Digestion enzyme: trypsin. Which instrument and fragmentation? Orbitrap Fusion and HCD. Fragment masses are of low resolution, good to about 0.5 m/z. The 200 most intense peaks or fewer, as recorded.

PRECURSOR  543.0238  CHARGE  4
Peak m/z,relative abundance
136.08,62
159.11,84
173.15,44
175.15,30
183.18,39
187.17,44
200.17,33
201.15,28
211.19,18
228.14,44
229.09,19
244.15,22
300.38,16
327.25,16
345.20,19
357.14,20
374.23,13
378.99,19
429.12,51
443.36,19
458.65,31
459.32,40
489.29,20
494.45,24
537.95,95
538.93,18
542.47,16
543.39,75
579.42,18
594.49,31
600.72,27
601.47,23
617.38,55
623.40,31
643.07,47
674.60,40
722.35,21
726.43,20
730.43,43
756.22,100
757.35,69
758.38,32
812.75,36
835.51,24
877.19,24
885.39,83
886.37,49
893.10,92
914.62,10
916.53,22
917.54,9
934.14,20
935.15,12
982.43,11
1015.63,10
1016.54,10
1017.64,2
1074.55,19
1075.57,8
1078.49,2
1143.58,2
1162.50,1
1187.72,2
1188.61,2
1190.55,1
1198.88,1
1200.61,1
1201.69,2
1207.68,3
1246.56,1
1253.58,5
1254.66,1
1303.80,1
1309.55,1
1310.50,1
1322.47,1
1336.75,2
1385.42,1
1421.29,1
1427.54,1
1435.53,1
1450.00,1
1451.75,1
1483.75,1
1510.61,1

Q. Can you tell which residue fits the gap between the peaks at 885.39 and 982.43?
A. Between the peaks lies a gap of 97.04, matching proline (P), for which the residue mass is 97.05.

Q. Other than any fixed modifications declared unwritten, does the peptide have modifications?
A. Negative.

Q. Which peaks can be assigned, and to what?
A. y9++ = 537.95; imm. W = 159.11; b7 = 885.39; imm. Y = 136.08; y5 = 617.38; y11+++ = 429.12; b7 13C = 886.37; y11++ = 643.07; y6 = 730.43; y10++ = 594.49; y1 = 175.15; y8++ = 494.45; y7 = 916.53; y4 = 489.29; b16++ = 934.14; y3-NH3 = 357.14; b7++ = 443.36; y9 = 1074.55; b2 = 327.25; y3 = 374.23; b8 = 982.43; y7 13C = 917.54; y9 13C = 1075.57; b11 = 1253.58; b9-NH3 = 1078.49; y10 = 1187.72; b11 13C = 1254.66

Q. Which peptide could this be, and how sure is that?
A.
1. YYRESADPLSAWLQDAKR (prob. 99%)